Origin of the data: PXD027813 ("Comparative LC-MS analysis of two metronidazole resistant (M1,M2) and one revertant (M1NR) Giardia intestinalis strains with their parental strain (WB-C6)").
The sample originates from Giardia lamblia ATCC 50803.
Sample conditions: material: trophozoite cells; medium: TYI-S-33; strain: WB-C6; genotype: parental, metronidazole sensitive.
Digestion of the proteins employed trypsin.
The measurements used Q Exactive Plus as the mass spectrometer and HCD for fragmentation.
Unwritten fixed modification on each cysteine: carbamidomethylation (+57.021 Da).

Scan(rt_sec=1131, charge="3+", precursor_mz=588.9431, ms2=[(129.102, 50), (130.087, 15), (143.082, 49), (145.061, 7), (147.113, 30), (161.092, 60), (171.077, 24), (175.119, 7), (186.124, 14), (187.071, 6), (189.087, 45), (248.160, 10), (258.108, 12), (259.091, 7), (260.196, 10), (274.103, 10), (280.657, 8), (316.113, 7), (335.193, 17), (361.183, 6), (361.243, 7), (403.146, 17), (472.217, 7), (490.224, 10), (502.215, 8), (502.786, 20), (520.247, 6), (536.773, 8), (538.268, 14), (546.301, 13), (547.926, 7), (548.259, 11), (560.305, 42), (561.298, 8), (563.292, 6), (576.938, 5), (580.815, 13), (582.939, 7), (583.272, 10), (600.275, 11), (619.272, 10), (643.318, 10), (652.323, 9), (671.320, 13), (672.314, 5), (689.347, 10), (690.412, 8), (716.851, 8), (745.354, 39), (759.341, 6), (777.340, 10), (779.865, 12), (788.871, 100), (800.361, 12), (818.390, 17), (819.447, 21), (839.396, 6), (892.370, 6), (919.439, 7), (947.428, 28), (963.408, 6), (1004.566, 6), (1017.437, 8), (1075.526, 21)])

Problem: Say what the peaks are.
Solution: 129.102 [y1-18]; 130.087 [y1-17]; 145.061 [internal SG]; 147.113 [y1]; 161.092 [a2]; 171.077 [b2-18]; 187.071 [internal GE]; 189.087 [b2]; 248.160 [y2]; 258.108 [b3-18]; 259.091 [internal EE]; 274.103 [internal SGE]; 280.657 [y5^2]; 316.113 [internal GEE]; 335.193 [y3]; 403.146 [internal SGEE]; 538.268 [y9^2]; 560.305 [y5]; 582.939 [precursor-18^3]; 583.272 [precursor-17^3]; 643.318 [y11-18^2]; 652.323 [y11^2]; 672.314 [y6-17]; 689.347 [y6]; 716.851 [y12^2]; 745.354 [y13^2]; 759.341 [b14^2]; 779.865 [y14-18^2]; 788.871 [y14^2]; 818.390 [b8]; 839.396 [y15^2]; 947.428 [b9]; 1075.526 [y9]

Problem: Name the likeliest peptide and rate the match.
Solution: STSGEEVKEEEPQSTK
Estimated confidence: very strong
Likely co-fragmented peptide: SSGKEESITIK/2 at m/z 589.82, with 260.196 [y2]; 361.243 [y3]; 819.447 [y7]; 919.439 [b9]; 1004.566 [y9]